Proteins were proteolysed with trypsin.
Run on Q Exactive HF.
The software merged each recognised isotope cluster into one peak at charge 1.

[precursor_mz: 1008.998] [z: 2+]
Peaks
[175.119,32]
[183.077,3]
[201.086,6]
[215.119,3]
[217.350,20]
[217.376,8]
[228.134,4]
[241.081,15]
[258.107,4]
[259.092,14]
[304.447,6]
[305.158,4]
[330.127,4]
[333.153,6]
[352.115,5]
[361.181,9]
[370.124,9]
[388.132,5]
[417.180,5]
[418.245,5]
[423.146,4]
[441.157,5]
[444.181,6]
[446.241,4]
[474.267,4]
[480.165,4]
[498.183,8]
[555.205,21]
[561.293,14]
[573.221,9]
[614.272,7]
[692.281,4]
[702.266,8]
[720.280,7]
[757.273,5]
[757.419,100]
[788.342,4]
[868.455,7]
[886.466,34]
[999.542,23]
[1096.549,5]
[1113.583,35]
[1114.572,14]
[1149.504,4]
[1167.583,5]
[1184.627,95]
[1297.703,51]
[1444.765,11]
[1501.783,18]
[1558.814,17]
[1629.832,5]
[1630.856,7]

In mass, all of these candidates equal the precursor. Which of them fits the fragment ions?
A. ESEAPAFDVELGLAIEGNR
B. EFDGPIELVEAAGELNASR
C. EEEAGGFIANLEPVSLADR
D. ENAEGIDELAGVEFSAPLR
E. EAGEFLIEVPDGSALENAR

It is C, EEEAGGFIANLEPVSLADR.

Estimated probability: 0.99
Fragment annotation:
- y1, 175.12
- y3, 361.18
- y4, 474.27
- y5, 561.29
- y7, 757.42
- y8, 886.47
- y9, 999.54
- y10, 1113.58
- y11, 1184.63
- y12, 1297.70
- y13, 1444.77
- y14, 1501.78
- y15, 1558.81
- y16, 1629.83
- b2, 259.09
- b3, 388.13
- b6, 573.22
- b7, 720.28
- y8-18, 868.46
- y10-17, 1096.55
- y11-17, 1167.58
- b2-18, 241.08
- b3-18, 370.12
- b4-18, 441.16
- b5-18, 498.18
- b6-18, 555.21
- b7-18, 702.27
- a7, 692.28
- internal EA-18, 183.08
- internal EA, 201.09
- internal NL, 228.13
- internal EAG, 258.11
- internal EEA, 330.13
- internal AGGF, 333.15
- internal FIAN, 446.24